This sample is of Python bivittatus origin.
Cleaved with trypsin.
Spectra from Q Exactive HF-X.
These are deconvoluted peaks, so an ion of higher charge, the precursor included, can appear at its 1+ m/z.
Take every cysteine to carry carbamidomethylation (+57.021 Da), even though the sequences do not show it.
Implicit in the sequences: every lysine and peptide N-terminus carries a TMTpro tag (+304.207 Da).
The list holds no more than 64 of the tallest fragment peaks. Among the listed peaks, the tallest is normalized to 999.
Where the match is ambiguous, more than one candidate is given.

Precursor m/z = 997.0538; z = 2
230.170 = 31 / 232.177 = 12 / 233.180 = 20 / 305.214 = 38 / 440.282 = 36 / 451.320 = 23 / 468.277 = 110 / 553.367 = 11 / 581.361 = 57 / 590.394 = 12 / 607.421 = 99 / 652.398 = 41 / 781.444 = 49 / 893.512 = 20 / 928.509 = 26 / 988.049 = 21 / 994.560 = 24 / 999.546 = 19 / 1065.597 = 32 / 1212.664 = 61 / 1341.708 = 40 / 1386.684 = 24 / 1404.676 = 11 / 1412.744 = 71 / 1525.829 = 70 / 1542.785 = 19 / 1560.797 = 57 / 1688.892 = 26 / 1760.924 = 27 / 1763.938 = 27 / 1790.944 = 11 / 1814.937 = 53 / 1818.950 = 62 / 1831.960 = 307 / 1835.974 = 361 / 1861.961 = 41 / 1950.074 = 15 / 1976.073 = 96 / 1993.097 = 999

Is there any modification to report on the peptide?
The answer is no.

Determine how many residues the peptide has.
12 residues in total.

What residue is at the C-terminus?
K, lysine.

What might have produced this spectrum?
YLAEFATGNDRK
How sure: 99%

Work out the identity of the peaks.
451.32 = y(1), 607.42 = y(2), 893.51 = y(5), 994.56 = y(6), 1065.60 = y(7), 1212.66 = y(8), 1341.71 = y(9), 1412.74 = y(10), 1525.83 = y(11), 468.28 = b(1), 581.36 = b(2), 652.40 = b(3), 781.44 = b(4), 928.51 = b(5), 999.55 = b(6), 1386.68 = b(10), 1542.79 = b(11), 590.39 = y(2)-17, 440.28 = a(1), 553.37 = a(2), 988.05 = precursor-18^2, 1993.10 = precursor, 305.21 = tag ion

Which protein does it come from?
14-3-3 protein epsilon (YWHAE, A0A9F3W0Q5), residues 155 to 166.